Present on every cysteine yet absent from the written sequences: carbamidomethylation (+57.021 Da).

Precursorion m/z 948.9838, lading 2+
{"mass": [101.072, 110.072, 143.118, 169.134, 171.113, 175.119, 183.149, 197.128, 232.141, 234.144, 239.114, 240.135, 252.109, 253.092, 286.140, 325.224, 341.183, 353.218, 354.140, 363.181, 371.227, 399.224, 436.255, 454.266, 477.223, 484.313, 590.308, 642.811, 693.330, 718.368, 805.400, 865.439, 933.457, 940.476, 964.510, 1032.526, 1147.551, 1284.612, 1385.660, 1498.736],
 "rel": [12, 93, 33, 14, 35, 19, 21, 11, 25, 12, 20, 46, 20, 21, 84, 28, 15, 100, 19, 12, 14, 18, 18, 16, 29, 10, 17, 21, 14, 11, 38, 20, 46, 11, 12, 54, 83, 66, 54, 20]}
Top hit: GLS[+27.9949]ILTHDVQSQLNMGR - 70% or [+27.9949]-GLSILTHDVQSQLNMGR - 10% or something unlisted - 20%
The fragments leave the site open.
Neutral mass: 1895.953 Da
Fragment assignments for the first candidate:
imm(Q): 101.072
imm(H): 110.072
a(2): 143.118
b(2): 171.113
y(1): 175.119
y(2): 232.141
TH internal: 239.114
HD internal: 253.092
b(3): 286.140
THD internal: 354.140
y(3): 363.181
a(4): 371.227
b(4): 399.224
y(4): 477.223
y(5): 590.308
y(11)^2+: 642.811
y(12)^2+: 693.330
y(6): 718.368
y(7): 805.400
b(8): 865.439
y(8): 933.457
prec-NH3^2+: 940.476
b(9): 964.510
y(9): 1032.526
y(10): 1147.551
y(11): 1284.612
y(12): 1385.660
y(13): 1498.736

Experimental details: The sample comes from Homo sapiens. Sample details: strain: HEK293T; material: cell lysate; genotype: transient expression of GFP-TLNRD1; treatment: GFP-TLNRD1 bait; medium: DMEM with 10% fetal bovine serum; extract: GFP-Trap pulldown. The digest was prepared with trypsin. Tandem mass spectra were obtained on Orbitrap Fusion Lumos by means of HCD fragmentation.